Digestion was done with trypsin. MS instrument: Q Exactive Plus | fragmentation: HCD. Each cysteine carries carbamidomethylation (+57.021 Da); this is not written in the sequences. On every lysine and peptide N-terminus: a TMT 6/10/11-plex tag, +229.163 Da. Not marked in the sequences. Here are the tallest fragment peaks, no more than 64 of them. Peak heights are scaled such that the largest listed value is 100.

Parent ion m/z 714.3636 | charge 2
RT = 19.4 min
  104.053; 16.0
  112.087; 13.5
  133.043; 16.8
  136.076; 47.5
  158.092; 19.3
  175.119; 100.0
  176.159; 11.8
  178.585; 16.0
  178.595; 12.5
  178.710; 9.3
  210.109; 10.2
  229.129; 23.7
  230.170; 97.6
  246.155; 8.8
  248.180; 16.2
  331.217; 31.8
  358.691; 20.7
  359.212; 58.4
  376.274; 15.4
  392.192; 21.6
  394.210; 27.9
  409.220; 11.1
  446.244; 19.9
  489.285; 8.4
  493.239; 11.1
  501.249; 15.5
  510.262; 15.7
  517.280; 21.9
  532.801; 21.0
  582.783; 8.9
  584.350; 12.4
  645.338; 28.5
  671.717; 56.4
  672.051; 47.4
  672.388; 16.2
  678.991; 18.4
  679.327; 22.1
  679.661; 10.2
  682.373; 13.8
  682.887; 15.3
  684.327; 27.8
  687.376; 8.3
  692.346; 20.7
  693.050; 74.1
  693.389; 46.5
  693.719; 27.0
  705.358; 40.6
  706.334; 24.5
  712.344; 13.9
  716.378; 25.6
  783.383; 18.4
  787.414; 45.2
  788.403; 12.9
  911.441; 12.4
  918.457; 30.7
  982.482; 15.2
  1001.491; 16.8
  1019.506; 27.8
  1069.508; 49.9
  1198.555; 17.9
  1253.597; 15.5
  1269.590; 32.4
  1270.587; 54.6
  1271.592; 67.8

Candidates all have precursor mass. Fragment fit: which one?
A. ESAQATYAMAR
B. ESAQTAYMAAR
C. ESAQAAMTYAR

Option C, ESAQAAMTYAR.

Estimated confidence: 0.99
Ions assigned: Imm-M = 104.053, Imm-R-NH3 = 112.087, Imm-Y = 136.076, y1-NH3 = 158.092, y1 = 175.119, y2-NH3 = 229.129, whole tag = 230.170, y2 = 246.155, a1 = 331.217, b1 = 359.212, y7 2+ = 392.192, y3 = 409.220, b2 = 446.244, a3 = 489.285, y4-NH3 = 493.239, y4 = 510.262, b3 = 517.280, b4 = 645.338, p-H2O 2+ = 705.358, y6 = 712.344, b5 = 716.378, y7 = 783.383, b6 = 787.414, y8 = 911.441, b7 = 918.457, y9 = 982.482, b8-H2O = 1001.491, b8 = 1019.506, y10 = 1069.508, b10 = 1253.597